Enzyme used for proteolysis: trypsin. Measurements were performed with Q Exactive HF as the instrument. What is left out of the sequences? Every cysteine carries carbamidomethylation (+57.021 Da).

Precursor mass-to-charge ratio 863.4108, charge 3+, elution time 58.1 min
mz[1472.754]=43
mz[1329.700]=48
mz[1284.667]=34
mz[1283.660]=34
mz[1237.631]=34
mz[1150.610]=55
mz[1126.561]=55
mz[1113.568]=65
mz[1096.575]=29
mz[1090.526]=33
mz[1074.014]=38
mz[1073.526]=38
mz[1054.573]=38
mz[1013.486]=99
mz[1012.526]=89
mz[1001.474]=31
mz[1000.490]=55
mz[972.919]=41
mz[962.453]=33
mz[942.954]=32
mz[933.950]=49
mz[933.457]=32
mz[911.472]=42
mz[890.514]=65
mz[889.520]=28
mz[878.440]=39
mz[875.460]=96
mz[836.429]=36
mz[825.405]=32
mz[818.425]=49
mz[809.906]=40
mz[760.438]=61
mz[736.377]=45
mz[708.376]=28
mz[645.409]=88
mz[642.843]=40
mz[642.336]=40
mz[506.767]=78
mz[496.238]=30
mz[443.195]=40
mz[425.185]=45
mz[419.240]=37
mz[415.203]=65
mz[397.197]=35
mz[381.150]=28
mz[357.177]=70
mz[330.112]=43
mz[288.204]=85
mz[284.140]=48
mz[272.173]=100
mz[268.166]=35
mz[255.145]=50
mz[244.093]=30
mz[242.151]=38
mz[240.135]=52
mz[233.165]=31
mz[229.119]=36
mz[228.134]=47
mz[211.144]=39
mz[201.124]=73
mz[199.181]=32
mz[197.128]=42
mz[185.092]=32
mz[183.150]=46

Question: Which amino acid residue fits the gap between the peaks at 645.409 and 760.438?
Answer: The separation is 115.029, consistent with aspartate (D) at residue mass 115.027.

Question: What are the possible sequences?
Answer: [Gln->pyro-Glu]-QMSLFDQHFGMGLTHDDLLFPR, almost certain

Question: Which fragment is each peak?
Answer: 255.145 (y(2)-NH3); 272.173 (y(2)); 330.112 (b(3)); 381.150 (internal-DQH); 415.203 (a(4)); 419.240 (y(3)); 425.185 (b(4)-H2O); 443.195 (b(4)); 506.767 (y(8)(2+)); 642.336 (y(11)(2+)); 642.843 (y(11)(2+) iso1); 645.409 (y(5)); 736.377 (y(13)(2+)); 760.438 (y(6)); 809.906 (y(14)(2+)); 875.460 (y(7)); 878.440 (y(15)(2+)); 933.457 (y(16)-H2O(2+)); 933.950 (y(16)-NH3(2+)); 1012.526 (y(8)); 1073.526 (y(18)(2+)); 1113.568 (y(9)); 1283.660 (y(11)); 1284.667 (y(11) iso1)

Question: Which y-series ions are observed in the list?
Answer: y2, y3, y5, y6, y7, y8, y9, y11, y13, y14, y15 and y18.